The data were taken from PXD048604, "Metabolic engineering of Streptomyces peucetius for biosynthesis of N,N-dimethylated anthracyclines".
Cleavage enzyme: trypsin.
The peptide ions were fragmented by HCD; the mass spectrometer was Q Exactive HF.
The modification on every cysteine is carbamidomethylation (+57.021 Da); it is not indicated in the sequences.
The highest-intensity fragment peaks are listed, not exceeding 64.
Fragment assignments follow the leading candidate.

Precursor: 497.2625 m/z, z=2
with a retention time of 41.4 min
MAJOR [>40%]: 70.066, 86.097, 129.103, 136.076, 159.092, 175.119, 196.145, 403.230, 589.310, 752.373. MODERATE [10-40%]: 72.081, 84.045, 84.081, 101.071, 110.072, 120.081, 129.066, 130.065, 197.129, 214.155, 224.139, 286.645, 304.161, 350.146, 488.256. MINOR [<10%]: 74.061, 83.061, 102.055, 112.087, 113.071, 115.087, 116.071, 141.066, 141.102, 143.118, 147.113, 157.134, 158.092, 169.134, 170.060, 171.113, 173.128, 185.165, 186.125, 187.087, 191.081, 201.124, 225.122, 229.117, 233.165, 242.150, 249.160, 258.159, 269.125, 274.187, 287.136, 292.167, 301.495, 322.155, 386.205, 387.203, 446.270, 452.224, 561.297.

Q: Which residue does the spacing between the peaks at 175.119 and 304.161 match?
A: The match is glutamate (E): gap 129.042, residue mass 129.043.

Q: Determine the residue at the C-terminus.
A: Arginine (R)

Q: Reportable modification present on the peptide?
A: None.

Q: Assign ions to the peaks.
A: y1 +R (175.119), y2 +E (304.161), y3 +V (403.230), y4 +W (589.310), y5 +Y (752.373), b2 +QL (242.150), y1-NH3 (158.092), y2-NH3 (287.136), y3-NH3 (386.205), y4-NH3²⁺ (286.645), b2-H2O (224.139), b2-NH3 (225.122), b3-H2O (387.203), a1 (101.071), a2 (214.155), p-H2O²⁺ (488.256), int(VE-CO) (201.124), int(VE) (229.117), immonium V (72.081), immonium E-H2O (84.045), immonium L/I (86.097), immonium E (102.055), immonium R-NH3 (112.087), immonium Y (136.076), immonium W (159.092)

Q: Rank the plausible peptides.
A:
1) QLYWVER (prob. 0.99)

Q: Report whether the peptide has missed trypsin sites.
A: None present.

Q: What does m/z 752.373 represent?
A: m/z 752.373 represents y5, namely the last 5 residues (YWVER), charge 1+.

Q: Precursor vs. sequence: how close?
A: Calc. m/z 497.2613, error +2.5 ppm.

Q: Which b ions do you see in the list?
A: b2.